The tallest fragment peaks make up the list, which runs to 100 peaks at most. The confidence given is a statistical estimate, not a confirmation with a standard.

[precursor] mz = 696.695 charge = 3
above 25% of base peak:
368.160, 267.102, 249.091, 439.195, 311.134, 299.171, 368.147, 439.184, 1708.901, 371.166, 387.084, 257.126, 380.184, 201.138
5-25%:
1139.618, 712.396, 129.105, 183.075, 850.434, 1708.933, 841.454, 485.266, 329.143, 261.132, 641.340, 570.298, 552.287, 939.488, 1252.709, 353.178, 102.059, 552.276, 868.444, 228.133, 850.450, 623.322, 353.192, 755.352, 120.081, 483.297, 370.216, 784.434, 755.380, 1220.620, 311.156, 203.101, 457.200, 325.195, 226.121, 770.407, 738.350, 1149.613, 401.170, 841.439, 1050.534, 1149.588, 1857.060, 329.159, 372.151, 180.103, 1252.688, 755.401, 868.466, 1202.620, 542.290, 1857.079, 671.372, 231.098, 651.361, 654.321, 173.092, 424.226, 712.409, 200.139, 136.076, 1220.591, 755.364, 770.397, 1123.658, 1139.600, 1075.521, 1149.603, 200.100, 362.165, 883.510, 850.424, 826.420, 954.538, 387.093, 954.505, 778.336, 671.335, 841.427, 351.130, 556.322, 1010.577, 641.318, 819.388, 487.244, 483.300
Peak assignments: 267.102 -> y2, 380.184 -> y3, 1050.534 -> y9, 1149.588 -> y10, 1220.620 -> y11, 329.143 -> b3, 457.200 -> b5, 570.298 -> b6, 641.318 -> b7, 755.364 -> b8, 868.444 -> b9, 939.488 -> b10, 641.340 -> b13 2+, 1708.901 -> b17, 203.101 -> y2-CH4SO, 249.091 -> y2-H2O, 1202.620 -> y11-H2O, 183.075 -> b2-H2O, 311.134 -> b3-H2O, 368.160 -> b4-H2O, 439.195 -> b5-H2O, 552.276 -> b6-H2O, 623.322 -> b7-H2O, 738.350 -> b8-NH3, 850.434 -> b9-H2O, 173.092 -> a2, 542.290 -> a6, 257.126 -> internal AQG, 299.171 -> internal LAN
Match: EAQGALANIAVDKANLEIM[Oxidation]T
Estimated confidence: near certain, 99%
Alternatives: nothing close
Modifications: oxidation on M19 | Intensity explained: 43% | Bonds covered: 11 of 19 | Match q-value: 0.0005 | From protein: HLA class II histocompatibility antigen, DR alpha chain (HLA-DRA, P01903) | Neutral mass: 2087.063 Da | Stretches of unproven order: E1-Q3, G4-A5, D12-K13, A14-E17, M19-T20

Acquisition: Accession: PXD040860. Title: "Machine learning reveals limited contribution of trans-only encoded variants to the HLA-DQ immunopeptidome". The sample originates from Homo sapiens. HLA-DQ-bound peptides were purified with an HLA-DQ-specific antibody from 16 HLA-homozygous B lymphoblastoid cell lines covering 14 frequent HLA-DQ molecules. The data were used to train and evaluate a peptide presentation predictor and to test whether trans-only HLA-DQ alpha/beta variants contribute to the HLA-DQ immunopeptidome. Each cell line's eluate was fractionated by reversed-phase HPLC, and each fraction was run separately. Sample conditions: run type: fraction series; strain: IHW09090; material: HLA-homozygous B lymphoblastoid cells; medium: RPMI with 15% fetal bovine serum and sodium pyruvate; extract: HLA-DQ-bound peptides (SPVL3 antibody affinity eluate); fraction: RP-HPLC fraction 24. Measurement was carried out with no protease digestion. For these measurements the instrument was TripleTOF 5600.